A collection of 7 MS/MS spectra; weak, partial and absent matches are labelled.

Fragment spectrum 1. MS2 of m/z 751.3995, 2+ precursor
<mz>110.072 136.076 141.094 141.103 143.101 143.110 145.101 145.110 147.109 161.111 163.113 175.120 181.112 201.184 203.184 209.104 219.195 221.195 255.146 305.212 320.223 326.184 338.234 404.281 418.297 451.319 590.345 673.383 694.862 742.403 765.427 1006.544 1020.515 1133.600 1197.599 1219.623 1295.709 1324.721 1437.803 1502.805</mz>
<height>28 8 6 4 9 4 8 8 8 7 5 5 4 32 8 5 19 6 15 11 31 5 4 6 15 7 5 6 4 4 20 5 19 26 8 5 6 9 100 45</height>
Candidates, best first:
* (itraq8)-LGM(ox)DGYRGISL [uncertain]
Measured neutral mass: 1500.784 Da
Labelled peaks: 136.08 [imm Y] | 305.21 [cleaved tag] | 418.30 [b1] | 673.38 [b4-CH4SO] | 742.40 [prec-H2O²⁺] | 765.43 [y7] | 1020.52 [y10-CH4SO]

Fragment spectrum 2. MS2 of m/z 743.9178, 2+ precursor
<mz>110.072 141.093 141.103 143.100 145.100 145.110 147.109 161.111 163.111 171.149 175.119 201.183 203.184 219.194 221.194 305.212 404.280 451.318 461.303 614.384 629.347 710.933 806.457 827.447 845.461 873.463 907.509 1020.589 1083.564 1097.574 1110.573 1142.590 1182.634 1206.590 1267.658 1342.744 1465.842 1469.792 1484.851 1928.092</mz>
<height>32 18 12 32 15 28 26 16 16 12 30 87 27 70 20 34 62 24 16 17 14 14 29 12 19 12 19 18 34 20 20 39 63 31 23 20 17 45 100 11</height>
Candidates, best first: no confident match
Measured neutral mass: 1485.821 Da

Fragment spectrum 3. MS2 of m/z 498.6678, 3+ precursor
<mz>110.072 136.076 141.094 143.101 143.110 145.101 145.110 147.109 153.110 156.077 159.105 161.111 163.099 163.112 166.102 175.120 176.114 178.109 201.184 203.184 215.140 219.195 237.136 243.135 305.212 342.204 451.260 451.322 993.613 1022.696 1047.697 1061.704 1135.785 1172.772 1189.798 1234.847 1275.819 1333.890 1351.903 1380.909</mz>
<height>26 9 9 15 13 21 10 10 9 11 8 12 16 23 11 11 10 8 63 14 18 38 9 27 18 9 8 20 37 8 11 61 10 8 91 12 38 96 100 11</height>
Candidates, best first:
* IEVLK(itraq8)RK(itraq8) [uncertain]
Measured neutral mass: 1492.982 Da
Labelled peaks: 215.14 [a2] | 243.14 [b2] | 305.21 [cleaved tag] | 342.20 [b3] | 451.32 [y1] | 1022.70 [y3-NH3] | 1135.79 [y4-NH3] | 1234.85 [y5-NH3] | 1380.91 [y6]

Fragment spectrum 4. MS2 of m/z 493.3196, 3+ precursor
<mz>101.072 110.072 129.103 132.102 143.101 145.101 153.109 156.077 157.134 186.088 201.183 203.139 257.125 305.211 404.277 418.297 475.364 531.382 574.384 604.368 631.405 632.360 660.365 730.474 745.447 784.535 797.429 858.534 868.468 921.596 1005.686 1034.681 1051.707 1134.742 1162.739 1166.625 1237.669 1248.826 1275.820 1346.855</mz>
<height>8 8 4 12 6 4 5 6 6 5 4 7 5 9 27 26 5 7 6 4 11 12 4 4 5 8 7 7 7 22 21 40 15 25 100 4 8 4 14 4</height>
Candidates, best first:
* (itraq8)-IIPRHLQLAI [secure]
Chemical formula: C62[13C]7H120N19[15N]O15; Monoisotopic mass: 1476.9447 Da; Bond coverage: 8 of 9; Measured neutral mass: 1476.937 Da; Specificity: one end was not made by the enzyme
Labelled peaks: 101.07 [imm Q] | 110.07 [imm H] | 132.10 [y1] | 203.14 [y2] | 305.21 [cleaved tag] | 418.30 [b1] | 531.38 [b2] | 632.36 [internal-PRHLQ] | 745.45 [internal-PRHLQL] | 784.54 [b4] | 921.60 [b5] | 1034.68 [b6] | 1134.74 [a7] | 1162.74 [b7] | 1275.82 [b8] | 1346.86 [b9]

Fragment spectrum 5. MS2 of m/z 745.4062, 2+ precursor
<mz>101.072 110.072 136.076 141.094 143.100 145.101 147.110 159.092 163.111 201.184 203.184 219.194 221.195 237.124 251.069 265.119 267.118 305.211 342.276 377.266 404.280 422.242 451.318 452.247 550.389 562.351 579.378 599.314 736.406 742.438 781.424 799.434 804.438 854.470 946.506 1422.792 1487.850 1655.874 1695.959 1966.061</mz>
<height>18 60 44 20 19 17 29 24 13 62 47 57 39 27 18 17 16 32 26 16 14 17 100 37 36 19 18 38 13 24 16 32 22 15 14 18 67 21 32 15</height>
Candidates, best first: no confident match
Measured neutral mass: 1488.798 Da

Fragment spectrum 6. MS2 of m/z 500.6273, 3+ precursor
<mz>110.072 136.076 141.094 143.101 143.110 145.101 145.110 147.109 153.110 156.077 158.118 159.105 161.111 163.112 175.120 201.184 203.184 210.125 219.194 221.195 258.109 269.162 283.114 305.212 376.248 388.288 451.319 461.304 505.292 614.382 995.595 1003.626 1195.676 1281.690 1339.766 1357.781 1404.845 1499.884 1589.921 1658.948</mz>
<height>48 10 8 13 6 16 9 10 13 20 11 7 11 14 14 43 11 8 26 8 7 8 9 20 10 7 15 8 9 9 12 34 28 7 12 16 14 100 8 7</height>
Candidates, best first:
* (itraq8)-AEFPSRGK(itraq8) [uncertain]
Measured neutral mass: 1498.860 Da
Labelled peaks: 305.21 [cleaved tag] | 376.25 [b1] | 451.32 [y1] | 505.29 [b2] | 995.60 [y6] | 1499.88 [prec]

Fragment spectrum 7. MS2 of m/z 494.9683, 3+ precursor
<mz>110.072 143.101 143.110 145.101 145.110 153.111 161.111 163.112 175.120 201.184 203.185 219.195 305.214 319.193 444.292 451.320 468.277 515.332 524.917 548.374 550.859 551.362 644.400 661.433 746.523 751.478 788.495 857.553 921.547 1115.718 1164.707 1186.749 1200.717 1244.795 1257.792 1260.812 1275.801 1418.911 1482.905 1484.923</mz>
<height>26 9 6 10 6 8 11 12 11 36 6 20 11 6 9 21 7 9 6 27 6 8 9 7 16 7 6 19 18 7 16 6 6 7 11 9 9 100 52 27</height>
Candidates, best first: no reliable match
Measured neutral mass: 1481.883 Da

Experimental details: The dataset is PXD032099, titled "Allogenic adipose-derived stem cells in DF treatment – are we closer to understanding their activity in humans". Source species: Homo sapiens. Protein cleavage by trypsin. The measurements were made on Q Exactive. Peaks come from MaxQuant's processed lists, in which most multiply charged fragments are given as 1+.